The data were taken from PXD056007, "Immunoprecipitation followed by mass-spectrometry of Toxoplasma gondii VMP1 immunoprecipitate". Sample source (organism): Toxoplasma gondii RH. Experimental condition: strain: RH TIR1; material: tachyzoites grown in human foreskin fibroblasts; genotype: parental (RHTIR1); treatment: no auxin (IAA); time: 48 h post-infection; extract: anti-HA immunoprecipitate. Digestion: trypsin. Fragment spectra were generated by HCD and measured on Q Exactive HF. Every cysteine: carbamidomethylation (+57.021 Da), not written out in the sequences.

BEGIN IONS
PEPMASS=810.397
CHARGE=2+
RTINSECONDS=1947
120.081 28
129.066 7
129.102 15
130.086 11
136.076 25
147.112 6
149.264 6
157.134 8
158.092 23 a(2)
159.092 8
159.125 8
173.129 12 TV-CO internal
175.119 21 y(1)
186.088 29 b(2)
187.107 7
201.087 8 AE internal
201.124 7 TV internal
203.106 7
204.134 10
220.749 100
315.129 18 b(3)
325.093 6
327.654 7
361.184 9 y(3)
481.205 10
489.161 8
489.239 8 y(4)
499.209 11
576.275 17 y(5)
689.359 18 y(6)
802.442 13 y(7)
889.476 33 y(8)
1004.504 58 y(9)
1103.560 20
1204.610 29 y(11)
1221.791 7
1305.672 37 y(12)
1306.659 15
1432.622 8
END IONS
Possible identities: {"NAETTVDSLLSQGER": "confident, 99%"}
Modifications: none
Formula: C65H110N20O28
Cleavages seen: 11 of 14
Peptide ends: one end was not made by the enzyme
Residues whose order the peaks leave open: N1-A2, T5-V6, G13-E14